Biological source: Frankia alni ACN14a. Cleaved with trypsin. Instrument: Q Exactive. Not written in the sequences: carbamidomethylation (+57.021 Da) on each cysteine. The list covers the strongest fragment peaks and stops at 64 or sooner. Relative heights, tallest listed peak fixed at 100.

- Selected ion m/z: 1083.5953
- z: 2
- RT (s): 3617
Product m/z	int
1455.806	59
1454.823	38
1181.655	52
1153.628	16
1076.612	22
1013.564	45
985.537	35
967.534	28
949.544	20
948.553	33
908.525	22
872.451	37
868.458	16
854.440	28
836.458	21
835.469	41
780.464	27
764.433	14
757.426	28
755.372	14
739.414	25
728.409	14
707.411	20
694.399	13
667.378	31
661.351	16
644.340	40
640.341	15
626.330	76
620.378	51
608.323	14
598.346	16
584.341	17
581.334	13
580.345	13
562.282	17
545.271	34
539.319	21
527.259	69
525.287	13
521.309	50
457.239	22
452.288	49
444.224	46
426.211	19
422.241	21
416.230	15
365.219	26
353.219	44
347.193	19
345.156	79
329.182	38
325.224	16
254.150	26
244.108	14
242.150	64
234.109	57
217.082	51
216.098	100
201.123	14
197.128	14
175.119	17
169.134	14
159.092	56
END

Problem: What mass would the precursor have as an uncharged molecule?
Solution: 2165.176 Da [(m/z − 1.00728) × 2].

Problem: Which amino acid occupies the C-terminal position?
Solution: Serine (S)

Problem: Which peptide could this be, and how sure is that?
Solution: TGWVTVLDLPAPVGVVSGALQS
Certainty: near certain, 99%

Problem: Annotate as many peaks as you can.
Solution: 216.098 is y2-H2O | 345.156 is b3 | 626.330 is b6-H2O | 527.259 is b5-H2O | 242.150 is internal-LQ | 234.109 is y2 | 159.092 is immonium W | 1181.655 is y13 | 217.082 is y2-NH3 | 521.309 is internal-PAPVGV | 452.288 is internal-PVGVV | 444.224 is b4 | 1013.564 is y11 | 353.219 is internal-PVGV | 644.340 is b6 | 329.182 is y3-H2O | 872.451 is b8 | 985.537 is b9 | 545.271 is b5 | 854.440 is b8-H2O | 967.534 is b9-H2O | 757.426 is b7 | 365.219 is internal-PAPV | 254.150 is internal-PVG | 739.414 is b7-H2O | 457.239 is y5-H2O | 539.319 is internal-PVGVVS | 422.241 is internal-PAPVG | 347.193 is y3 | 426.211 is b4-H2O | 562.282 is y6 | 661.351 is y7 | 1153.628 is b11 | 416.230 is a4 | 201.123 is internal-VT | 169.134 is internal-PV-CO | 197.128 is internal-PV | 244.108 is internal-GW

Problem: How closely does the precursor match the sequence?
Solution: The error is +1.3 ppm, given a calculated m/z of 1083.5939.

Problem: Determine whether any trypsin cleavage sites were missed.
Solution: No.